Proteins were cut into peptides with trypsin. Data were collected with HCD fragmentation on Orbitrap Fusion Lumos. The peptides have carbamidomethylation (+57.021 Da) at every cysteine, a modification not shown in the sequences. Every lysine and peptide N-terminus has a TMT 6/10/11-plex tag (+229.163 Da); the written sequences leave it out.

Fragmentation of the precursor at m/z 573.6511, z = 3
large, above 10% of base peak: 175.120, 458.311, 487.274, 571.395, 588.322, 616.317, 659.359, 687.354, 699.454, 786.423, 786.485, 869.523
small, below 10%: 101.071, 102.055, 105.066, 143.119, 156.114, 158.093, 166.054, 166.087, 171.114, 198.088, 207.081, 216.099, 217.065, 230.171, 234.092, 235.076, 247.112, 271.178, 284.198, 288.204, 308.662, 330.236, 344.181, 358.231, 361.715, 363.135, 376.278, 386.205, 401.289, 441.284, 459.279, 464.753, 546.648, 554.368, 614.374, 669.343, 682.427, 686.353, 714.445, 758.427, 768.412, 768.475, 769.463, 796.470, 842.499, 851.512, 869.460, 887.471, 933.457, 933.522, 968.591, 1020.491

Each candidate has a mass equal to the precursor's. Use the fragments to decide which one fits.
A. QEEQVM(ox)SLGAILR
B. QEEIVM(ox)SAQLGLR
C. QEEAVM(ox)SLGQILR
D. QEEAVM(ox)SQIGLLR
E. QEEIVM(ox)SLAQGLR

D fits best.

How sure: 99%
Matched peaks: y1 = 175.120 | y2 = 288.204 | y3 = 401.289 | y4 = 458.311 | y5 = 571.395 | y6 = 699.454 | y7 = 786.485 | y8 = 933.522 | b1 = 358.231 | b2 = 487.274 | b3 = 616.317 | b4 = 687.354 | b5 = 786.423 | b6 = 933.457 | b7 = 1020.491 | y1-NH3 = 158.093 | y2-NH3 = 271.178 | y4-NH3 = 441.284 | y5-NH3 = 554.368 | y6-NH3 = 682.427 | y7-H2O = 768.475 | y7-NH3 = 769.463 | y8-CH4SO = 869.523 | y9-CH4SO = 968.591 | b4-H2O = 669.343 | b5-H2O = 768.412 | b6-CH4SO = 869.460 | a1 = 330.236 | a2 = 459.279 | a3 = 588.322 | a4 = 659.359 | a5 = 758.427 | int. AV-CO = 143.119 | int. AV = 171.114 | int. SQ-H2O = 198.088 | int. M(ox)S-CO = 207.081 | int. SQ = 216.099 | int. M(ox)S-H2O = 217.065 | int. M(ox)S = 235.076 | int. VM(ox) = 247.112 | int. IGL = 284.198 | int. M(ox)SQ = 363.135 | int. SQIG = 386.205 | immonium Q = 101.071 | immonium E = 102.055 | intact tag = 230.171